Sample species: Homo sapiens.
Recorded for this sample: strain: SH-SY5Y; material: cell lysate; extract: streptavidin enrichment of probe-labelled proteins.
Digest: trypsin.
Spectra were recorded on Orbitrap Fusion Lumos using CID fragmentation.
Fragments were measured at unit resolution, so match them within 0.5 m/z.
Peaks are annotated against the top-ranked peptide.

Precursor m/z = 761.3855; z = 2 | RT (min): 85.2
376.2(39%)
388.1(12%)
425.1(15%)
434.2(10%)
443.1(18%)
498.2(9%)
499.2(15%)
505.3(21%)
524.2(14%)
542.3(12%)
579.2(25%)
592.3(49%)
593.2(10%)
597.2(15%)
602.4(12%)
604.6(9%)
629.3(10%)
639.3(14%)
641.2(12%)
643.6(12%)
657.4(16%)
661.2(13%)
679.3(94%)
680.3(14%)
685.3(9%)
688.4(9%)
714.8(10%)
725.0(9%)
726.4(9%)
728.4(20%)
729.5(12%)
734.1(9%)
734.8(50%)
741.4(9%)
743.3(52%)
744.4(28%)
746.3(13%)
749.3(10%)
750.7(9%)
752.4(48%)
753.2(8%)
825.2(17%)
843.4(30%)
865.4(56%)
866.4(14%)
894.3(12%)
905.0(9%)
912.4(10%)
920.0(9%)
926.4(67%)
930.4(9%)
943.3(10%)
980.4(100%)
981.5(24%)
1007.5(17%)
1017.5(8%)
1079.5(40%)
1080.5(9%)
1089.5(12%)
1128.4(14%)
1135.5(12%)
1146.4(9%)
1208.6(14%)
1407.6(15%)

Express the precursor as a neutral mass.
That works out to 1520.756 Da: (m/z − 1.00728) × 2.

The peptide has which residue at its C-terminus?
It is lysine (K).

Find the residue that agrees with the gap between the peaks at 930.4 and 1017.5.
Measured gap 87.1 versus residue mass 87.0: a match to serine (S).

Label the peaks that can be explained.
y1+ at 376.2 | b4-H2O+ at 425.1 | b4+ at 443.1 | y2+ at 505.3 | b5-H2O+ at 524.2 | b5+ at 542.3 | y3+ at 592.3 | y3+ M+1 at 593.2 | a6+ at 629.3 | b6-H2O+ at 639.3 | b6+ at 657.4 | y4+ at 679.3 | y4+ M+1 at 680.3 | precursor-H2O++ at 752.4 | b7+ at 843.4 | y5+ at 865.4 | y5+ M+1 at 866.4 | b8-H2O+ at 912.4 | b8+ at 930.4 | y6+ at 980.4 | y6+ M+1 at 981.5 | b9+ at 1017.5 | y7+ at 1079.5 | y7+ M+1 at 1080.5 | b10-H2O+ at 1128.4 | b10+ at 1146.4 | y8+ at 1208.6

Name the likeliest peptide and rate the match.
EALEVDWSSEK[TMT6plex] (99%)

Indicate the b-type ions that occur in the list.
b4, b5, b6, b7, b8, b9 and b10.

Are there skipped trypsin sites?
Missed sites: 0.